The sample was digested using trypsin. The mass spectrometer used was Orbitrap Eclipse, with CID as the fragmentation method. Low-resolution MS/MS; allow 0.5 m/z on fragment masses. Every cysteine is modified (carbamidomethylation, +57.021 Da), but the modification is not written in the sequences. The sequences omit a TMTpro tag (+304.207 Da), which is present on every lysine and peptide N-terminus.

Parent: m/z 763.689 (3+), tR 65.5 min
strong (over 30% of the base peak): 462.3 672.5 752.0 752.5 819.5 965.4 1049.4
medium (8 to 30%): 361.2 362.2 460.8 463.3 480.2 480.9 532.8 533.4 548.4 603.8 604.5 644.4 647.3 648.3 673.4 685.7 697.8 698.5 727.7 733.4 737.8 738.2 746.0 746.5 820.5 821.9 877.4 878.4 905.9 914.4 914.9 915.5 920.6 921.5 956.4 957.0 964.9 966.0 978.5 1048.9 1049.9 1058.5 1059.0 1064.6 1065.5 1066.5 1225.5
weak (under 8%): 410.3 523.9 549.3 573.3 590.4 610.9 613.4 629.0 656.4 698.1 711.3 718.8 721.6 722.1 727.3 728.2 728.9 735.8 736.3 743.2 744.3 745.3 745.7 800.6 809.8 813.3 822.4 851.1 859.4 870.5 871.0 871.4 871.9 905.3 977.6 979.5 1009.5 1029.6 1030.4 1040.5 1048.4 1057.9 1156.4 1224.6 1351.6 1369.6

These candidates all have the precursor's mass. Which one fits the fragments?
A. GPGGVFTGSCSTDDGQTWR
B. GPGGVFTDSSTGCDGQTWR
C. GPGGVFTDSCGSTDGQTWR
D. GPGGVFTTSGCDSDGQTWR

A - GPGGVFTGSCSTDDGQTWR.

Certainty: 99%
Identified fragments:
y2 361.2
y3 462.3
y4 590.4
y5 647.3
y7 877.4
y8 978.5
y9 1065.5
y10 1225.5
y12 1369.6
y13++ 735.8
b5 672.5
b6 819.5
b7 920.6
b8 977.6
b9 1064.6
b9++ 532.8
b10 1224.6
b11++ 656.4
b14++ 821.9
b16++ 914.4
b18++ 1058.5
y12-H2O 1351.6
b9-H2O++ 523.9
b10-H2O++ 603.8
y3 isotope 463.3
b5 isotope 673.4
b6 isotope 820.5
y7 isotope 878.4
b7 isotope 921.5
y8 isotope 979.5
y9 isotope 1066.5